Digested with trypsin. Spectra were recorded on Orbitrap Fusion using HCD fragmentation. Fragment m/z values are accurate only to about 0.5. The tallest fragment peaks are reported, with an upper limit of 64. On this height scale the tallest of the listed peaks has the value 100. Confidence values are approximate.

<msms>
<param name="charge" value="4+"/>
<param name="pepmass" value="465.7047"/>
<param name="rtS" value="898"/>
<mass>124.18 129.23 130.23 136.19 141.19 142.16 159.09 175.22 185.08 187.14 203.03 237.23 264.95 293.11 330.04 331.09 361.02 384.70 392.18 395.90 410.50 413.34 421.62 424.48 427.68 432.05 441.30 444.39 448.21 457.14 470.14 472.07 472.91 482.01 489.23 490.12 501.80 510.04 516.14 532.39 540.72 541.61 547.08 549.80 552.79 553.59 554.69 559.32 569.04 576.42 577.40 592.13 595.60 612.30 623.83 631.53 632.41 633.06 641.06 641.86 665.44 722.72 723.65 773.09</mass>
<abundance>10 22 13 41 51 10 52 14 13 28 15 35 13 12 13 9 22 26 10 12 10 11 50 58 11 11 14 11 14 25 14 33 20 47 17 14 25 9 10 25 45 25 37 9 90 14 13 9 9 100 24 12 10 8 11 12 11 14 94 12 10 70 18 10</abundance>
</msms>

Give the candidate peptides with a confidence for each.
GEETYEAHC[Carbamidomethyl]TSTYRR
Reliability: very strong

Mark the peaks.
immonium Y: 136.19
a2: 159.09
y1: 175.22
b2: 187.14
y7++: 472.07
y11+++: 482.01
y8++: 540.72
y9++: 576.42
y10++: 641.06
y11++: 722.72
y12++: 773.09

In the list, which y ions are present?
y1, y7, y8, y9, y10, y11 and y12.

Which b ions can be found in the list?
b2.